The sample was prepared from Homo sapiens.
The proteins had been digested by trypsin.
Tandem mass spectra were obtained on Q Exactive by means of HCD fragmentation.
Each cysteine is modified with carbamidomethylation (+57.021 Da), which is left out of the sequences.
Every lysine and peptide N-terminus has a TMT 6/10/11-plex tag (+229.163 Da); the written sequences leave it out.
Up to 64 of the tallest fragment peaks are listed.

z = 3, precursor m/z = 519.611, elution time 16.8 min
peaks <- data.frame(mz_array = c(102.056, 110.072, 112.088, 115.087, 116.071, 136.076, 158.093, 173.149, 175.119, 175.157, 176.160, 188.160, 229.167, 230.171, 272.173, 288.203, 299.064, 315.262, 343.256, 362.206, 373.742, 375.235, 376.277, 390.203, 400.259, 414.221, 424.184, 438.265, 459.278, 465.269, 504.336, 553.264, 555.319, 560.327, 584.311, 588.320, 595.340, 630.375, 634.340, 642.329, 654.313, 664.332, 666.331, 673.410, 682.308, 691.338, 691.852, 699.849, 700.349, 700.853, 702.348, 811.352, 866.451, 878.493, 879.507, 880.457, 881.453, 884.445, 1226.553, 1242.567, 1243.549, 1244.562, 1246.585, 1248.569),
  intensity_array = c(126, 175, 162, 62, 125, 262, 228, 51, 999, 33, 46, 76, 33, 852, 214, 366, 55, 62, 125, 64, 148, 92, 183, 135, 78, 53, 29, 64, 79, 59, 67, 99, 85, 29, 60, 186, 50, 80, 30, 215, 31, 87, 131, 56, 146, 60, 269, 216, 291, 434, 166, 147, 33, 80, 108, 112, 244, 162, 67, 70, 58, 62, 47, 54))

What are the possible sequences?
CYEEVKDR - 98%

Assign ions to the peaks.
- 175.119: y1
- 230.171: whole tag
- 691.852: b7 2+
- 136.076: Imm-Y
- 158.093: y1-NH3
- 112.088: Imm-R-NH3
- 373.742: y4 2+
- 811.352: b4
- 682.308: b3
- 390.203: b1
- 102.056: Imm-E
- 553.264: b2
- 630.375: y3-NH3
- 438.265: y5 2+
- 362.206: a1
- 584.311: y7 2+
- 654.313: a3
- 634.340: b6 2+

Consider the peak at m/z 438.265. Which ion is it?
Peak at m/z 438.265, assigned y5 2+: the last 5 residues (EVKDR), charge 2+.

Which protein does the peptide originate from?
Cofilin-1 (CFL1, P23528), residues 139 to 146.

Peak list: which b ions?
b1, b2, b3, b4, b6 and b7.